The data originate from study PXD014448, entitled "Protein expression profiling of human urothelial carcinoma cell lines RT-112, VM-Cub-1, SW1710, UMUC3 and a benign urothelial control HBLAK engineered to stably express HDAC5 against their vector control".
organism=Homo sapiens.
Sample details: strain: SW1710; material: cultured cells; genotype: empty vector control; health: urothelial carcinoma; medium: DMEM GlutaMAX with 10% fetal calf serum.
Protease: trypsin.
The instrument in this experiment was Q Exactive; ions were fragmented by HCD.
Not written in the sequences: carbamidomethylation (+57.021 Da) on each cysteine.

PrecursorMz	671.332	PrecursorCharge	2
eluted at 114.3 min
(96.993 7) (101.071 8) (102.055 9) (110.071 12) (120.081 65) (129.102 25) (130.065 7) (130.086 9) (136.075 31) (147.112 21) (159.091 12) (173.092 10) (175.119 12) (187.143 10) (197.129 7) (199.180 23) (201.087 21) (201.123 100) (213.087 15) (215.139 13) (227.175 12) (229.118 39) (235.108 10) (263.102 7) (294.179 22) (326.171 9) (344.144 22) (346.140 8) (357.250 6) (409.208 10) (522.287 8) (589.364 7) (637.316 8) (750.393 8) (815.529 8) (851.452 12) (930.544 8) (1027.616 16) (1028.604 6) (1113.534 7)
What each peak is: 147.112 (y1) | 294.179 (y2) | 409.208 (y3) | 522.287 (y4) | 637.316 (y5) | 750.393 (y6) | 851.452 (y7) | 1113.534 (y9) | 229.118 (b2) | 344.144 (b3) | 129.102 (y1-H2O) | 130.086 (y1-NH3) | 201.123 (a2) | 187.143 (int(TI-CO)) | 197.129 (int(TI-H2O)) | 215.139 (int(TI)) | 235.108 (int(DF-CO)) | 263.102 (int(DF)) | 120.081 (immonium F)
Plausible peptides:
#1 DLDFTIDLDFK: 0.99
Molecular formula: C62H92N12O21 | Share of listed intensity explained: 62% | Backbone bonds with an ion: 9 of 10 | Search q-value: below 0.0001 | Organism: Homo sapiens